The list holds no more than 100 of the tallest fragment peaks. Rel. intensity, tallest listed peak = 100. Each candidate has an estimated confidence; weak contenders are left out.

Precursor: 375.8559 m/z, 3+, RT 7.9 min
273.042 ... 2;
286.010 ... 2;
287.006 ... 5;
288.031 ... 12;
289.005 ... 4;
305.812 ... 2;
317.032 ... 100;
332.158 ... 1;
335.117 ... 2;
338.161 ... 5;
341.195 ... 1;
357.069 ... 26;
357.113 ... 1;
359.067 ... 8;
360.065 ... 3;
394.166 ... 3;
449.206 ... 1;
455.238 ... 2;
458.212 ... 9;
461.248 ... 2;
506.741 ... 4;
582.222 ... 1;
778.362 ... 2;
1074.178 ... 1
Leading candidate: LPHGEHGGHGK (prob. 0.90)
Mods: none
Mass error: -1.5 ppm
Bond coverage: 5 of 10
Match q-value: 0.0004
Species: Myxococcus xanthus
Fragment annotation:
| m/z | ion |
|---|---|
| 458.21 | y(9)++ |
| 338.16 | y(10)+++ |
| 506.74 | y(10)++ |
| 778.36 | y(8) |
| 455.24 | y(5) |
| 305.81 | y(9)+++ |
| 449.21 | y(9)-H2O++ |
| 341.20 | y(3) |

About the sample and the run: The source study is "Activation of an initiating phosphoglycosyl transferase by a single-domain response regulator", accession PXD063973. organism=Myxococcus xanthus DK 1622. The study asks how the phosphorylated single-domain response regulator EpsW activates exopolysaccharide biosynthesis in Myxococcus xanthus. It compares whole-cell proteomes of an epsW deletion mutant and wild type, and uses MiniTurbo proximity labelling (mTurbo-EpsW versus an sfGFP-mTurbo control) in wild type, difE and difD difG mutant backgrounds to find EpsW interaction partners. Sample details: strain: DK1622 background; material: cells. The proteins underwent trypsin digestion. The fragmentation method was HCD, and the measurements were made on Orbitrap Exploris 480.